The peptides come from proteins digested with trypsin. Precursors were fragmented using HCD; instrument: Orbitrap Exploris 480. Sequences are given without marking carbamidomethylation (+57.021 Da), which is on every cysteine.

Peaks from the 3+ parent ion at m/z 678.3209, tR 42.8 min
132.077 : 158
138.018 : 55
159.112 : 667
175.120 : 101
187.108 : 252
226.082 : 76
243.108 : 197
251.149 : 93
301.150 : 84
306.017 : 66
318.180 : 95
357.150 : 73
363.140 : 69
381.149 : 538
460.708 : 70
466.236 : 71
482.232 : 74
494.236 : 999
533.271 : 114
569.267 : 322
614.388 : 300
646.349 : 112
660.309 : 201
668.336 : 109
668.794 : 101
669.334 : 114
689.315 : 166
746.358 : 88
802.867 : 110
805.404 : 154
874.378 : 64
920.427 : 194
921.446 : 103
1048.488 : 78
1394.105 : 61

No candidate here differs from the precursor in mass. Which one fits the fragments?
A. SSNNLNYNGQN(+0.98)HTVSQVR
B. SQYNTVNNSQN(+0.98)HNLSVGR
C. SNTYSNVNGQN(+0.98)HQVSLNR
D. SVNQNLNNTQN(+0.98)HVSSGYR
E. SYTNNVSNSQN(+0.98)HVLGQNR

D fits best. b and y ions that find a matching peak: 1 for A, 1 for B, 1 for C, 12 for D and 1 for E.

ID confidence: 98%
Fragment assignments:
175.120 y1
482.232 y4
569.267 y5
668.336 y6
805.404 y7
920.427 y8
460.708 y8^2+
1048.488 y9
689.315 y12^2+
802.867 y14^2+
187.108 b2
301.150 b3
159.112 a2
357.150 NQN internal
381.149 QN(+0.98)H internal